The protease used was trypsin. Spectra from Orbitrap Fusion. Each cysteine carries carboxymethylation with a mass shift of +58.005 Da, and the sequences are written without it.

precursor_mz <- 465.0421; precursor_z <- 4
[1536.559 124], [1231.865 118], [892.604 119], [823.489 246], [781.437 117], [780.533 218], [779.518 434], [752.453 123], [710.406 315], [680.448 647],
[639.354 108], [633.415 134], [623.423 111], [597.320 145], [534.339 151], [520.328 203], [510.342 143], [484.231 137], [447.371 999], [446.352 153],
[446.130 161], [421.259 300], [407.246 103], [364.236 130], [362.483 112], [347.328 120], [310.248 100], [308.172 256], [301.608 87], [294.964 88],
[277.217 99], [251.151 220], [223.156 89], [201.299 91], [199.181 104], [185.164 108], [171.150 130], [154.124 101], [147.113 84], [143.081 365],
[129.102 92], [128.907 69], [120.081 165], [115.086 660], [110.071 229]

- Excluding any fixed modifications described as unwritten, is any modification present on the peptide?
  No modifications to list.

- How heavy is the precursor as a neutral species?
  (m/z − 1.00728) × 4 = 1856.139 Da.

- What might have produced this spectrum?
  #1 AAAFQHLLLLVGIHLLK - confident, 99%

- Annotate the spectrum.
  y1 at 147.11, y4 at 510.34, y5 at 623.42, y6 at 680.45, y7 at 779.52, y8 at 892.60, y11 at 1231.87, b2 at 143.08, y1-H2O at 129.10, a2 at 115.09, GIH internal at 308.17, HLL internal at 364.24, GIHL internal at 421.26, AFQH internal at 484.23, imm. H at 110.07, imm. F at 120.08

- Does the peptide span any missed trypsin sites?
  Missed sites: 0.

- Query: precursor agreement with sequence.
  The theoretical m/z is 465.0423, which gives an error of -0.4 ppm.